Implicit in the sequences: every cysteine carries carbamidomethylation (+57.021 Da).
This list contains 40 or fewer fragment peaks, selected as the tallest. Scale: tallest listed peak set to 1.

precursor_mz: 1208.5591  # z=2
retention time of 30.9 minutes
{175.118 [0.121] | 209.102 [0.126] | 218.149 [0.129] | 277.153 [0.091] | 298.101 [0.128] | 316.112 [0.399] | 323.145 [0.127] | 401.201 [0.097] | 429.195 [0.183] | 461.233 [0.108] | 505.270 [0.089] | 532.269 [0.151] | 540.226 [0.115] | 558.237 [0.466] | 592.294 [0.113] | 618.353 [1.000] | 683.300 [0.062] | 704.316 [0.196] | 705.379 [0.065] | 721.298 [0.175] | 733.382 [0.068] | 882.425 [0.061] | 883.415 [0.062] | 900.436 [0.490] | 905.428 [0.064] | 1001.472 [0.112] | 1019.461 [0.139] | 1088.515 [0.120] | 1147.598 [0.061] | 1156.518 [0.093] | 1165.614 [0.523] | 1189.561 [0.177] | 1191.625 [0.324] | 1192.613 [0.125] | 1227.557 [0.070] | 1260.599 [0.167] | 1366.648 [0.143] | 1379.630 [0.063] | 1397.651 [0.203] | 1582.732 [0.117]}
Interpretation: [+42.0106]-ASDIEYINAHATSTPVGDANEAK
Estimated confidence: good
Mods: acetylation on the N-terminus
Theoretical neutral mass: 2415.1190 Da
Precursor error: -6.4 ppm
Intensity explained: 59%
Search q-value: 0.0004
Organism: Flavobacterium johnsoniae
Residues the ladder does not order: A1-D3, N8-A9, S13-T14, P15-V16, G17-D18, N20-E21, A22-K23
Ions assigned:
  209.102 internal AH
  218.149 y_2
  277.153 internal YI
  298.101 b_3-H2O
  316.112 b_3
  323.145 internal NAH
  401.201 a_4
  429.195 b_4
  461.233 y_4
  532.269 y_5
  540.226 b_5-H2O
  558.237 b_5
  704.316 y_7
  721.298 b_6
  882.425 y_9-H2O
  883.415 y_9-NH3
  900.436 y_9
  1019.461 b_9
  1088.515 y_11
  1156.518 b_10
  1189.561 y_12
  1227.557 b_11
  1260.599 y_13
  1397.651 y_14
  1582.732 y_16

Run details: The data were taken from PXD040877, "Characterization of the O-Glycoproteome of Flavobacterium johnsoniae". The sample was taken from Flavobacterium johnsoniae UW101. The sample: strain: UW101; material: soluble fraction; extract: SDS-PAGE gel bands, trypsin digest. Proteolysis: trypsin. Which instrument? Orbitrap Fusion Lumos.